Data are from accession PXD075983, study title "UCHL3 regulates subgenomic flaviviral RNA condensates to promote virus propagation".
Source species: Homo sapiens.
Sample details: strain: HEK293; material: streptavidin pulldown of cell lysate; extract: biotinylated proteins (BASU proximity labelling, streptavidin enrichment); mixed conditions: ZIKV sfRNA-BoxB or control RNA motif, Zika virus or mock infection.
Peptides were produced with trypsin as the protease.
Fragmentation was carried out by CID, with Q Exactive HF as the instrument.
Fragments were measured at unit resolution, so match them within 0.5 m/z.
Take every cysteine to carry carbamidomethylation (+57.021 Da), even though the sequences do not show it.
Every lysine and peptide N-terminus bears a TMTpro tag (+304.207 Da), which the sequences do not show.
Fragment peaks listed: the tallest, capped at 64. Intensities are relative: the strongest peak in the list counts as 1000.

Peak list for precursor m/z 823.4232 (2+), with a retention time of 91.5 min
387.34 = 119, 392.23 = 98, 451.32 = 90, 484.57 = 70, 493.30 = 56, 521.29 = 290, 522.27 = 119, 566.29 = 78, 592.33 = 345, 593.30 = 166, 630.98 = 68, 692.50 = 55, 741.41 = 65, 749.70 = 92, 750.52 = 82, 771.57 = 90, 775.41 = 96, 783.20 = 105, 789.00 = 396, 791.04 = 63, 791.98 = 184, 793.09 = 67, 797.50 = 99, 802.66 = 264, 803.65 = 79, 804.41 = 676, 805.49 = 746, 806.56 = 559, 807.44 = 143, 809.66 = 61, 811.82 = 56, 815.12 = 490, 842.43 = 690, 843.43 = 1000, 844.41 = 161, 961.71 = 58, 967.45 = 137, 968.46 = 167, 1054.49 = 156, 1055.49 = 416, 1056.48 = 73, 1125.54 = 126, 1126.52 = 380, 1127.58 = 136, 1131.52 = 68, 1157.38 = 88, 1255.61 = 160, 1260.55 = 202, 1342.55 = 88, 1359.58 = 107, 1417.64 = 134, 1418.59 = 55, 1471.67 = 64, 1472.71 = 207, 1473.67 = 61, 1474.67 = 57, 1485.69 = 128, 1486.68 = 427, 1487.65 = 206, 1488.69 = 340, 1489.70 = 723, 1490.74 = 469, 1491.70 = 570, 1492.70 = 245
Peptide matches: {"SEAPDYYEVIR": 0.99}
Chemical formula: C68[13C]7H113N15[15N]2O24
Mass error: -0.1 ppm
Matched intensity: 22%
Cleavages seen: 7 of 10
Protein: Histone acetyltransferase KAT2A (KAT2A, Q92830)
Location: 760-770
Protein's organism: Homo sapiens
Order not shown by the fragments: P4-D5, Y7-E8, V9-I10
Ions assigned:
387.34 = 119 y3, 392.23 = 98 b1, 451.32 = 90 ?, 484.57 = 70 ?, 493.30 = 56 a2, 521.29 = 290 b2, 522.27 = 119 b2 iso1, 566.29 = 78 ?, 592.33 = 345 b3, 593.30 = 166 b3 iso1, 630.98 = 68 ?, 692.50 = 55 ?, 741.41 = 65 ?, 749.70 = 92 ?, 750.52 = 82 ?, 771.57 = 90 ?, 775.41 = 96 ?, 783.20 = 105 ?, 789.00 = 396 ?, 791.04 = 63 ?, 791.98 = 184 ?, 793.09 = 67 ?, 797.50 = 99 ?, 802.66 = 264 ?, 803.65 = 79 ?, 804.41 = 676 b5, 805.49 = 746 ?, 806.56 = 559 ?, 807.44 = 143 ?, 809.66 = 61 ?, 811.82 = 56 ?, 815.12 = 490 ?, 842.43 = 690 y6, 843.43 = 1000 ?, 844.41 = 161 ?, 961.71 = 58 ?, 967.45 = 137 b6, 968.46 = 167 ?, 1054.49 = 156 y8, 1055.49 = 416 ?, 1056.48 = 73 ?, 1125.54 = 126 y9, 1126.52 = 380 ?, 1127.58 = 136 ?, 1131.52 = 68 ?, 1157.38 = 88 ?, 1255.61 = 160 ?, 1260.55 = 202 ?, 1342.55 = 88 ?, 1359.58 = 107 ?, 1417.64 = 134 ?, 1418.59 = 55 ?, 1471.67 = 64 b10, 1472.71 = 207 ?, 1473.67 = 61 ?, 1474.67 = 57 ?, 1485.69 = 128 ?, 1486.68 = 427 ?, 1487.65 = 206 ?, 1488.69 = 340 ?, 1489.70 = 723 ?, 1490.74 = 469 ?, 1491.70 = 570 ?, 1492.70 = 245 ?